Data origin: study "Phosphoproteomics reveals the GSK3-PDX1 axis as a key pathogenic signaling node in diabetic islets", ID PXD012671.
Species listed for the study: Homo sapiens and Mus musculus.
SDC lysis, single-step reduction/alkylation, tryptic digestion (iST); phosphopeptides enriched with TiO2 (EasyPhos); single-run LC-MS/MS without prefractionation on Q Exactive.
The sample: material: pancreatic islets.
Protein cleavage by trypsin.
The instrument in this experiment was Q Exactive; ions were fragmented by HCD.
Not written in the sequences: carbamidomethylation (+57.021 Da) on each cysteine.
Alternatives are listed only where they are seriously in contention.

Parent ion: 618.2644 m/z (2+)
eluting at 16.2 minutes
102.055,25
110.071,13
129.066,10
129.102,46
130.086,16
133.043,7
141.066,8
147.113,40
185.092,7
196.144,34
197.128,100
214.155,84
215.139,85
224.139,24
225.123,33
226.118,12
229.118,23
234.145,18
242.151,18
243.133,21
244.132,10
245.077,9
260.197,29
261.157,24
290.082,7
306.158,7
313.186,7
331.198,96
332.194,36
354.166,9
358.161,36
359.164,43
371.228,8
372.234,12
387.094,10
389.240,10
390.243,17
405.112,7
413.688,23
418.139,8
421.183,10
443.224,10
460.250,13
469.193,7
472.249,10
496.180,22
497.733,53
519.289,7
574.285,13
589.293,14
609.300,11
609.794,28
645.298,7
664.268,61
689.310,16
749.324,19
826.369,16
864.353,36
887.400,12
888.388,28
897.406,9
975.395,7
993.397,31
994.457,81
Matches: {"ELEDCEQANK": 0.99}
Molecular formula: C48H78N14O22S | Calculated monoisotopic mass: 1234.5136 Da | Error: +0.5 ppm | Source protein: ERO1-like protein beta (ERO1B, Q86YB8) | Species: Homo sapiens | Observed mass: 1234.514 Da | Stretches of unproven order: E1-L2
Peaks accounted for:
102.055,25 "a1"
110.071,13 "?"
129.066,10 "?"
129.102,46 "y1-H2O"
130.086,16 "y1-NH3"
133.043,7 "C(cam) immonium"
141.066,8 "?"
147.113,40 "y1"
185.092,7 "?"
196.144,34 "?"
197.128,100 "?"
214.155,84 "?"
215.139,85 "a2"
224.139,24 "?"
225.123,33 "b2-H2O"
226.118,12 "?"
229.118,23 "?"
234.145,18 "?"
242.151,18 "?"
243.133,21 "b2"
244.132,10 "y2-NH3"
245.077,9 "?"
260.197,29 "?"
261.157,24 "y2"
290.082,7 "?"
306.158,7 "?"
313.186,7 "?"
331.198,96 "?"
332.194,36 "y3"
354.166,9 "b3-H2O"
358.161,36 "internal LED"
359.164,43 "?"
371.228,8 "?"
372.234,12 "?"
387.094,10 "?"
389.240,10 "?"
390.243,17 "?"
405.112,7 "?"
413.688,23 "?"
418.139,8 "internal CEQ"
421.183,10 "?"
443.224,10 "y4-NH3"
460.250,13 "y4"
469.193,7 "b4-H2O"
472.249,10 "?"
496.180,22 "?"
497.733,53 "?"
519.289,7 "?"
574.285,13 "?"
589.293,14 "y5"
609.300,11 "?"
609.794,28 "?"
645.298,7 "?"
664.268,61 "?"
689.310,16 "?"
749.324,19 "y6"
826.369,16 "?"
864.353,36 "y7"
887.400,12 "?"
888.388,28 "?"
897.406,9 "?"
975.395,7 "y8-H2O"
993.397,31 "y8"
994.457,81 "?"
Further peaks fit a co-eluting peptide: QLPAHDQDPSK/2 at m/z 618.31, with y2 234.15, b2 242.15, y3 331.20, y5 574.29, y6 689.31, y7 826.37, y8 897.41, y9 994.46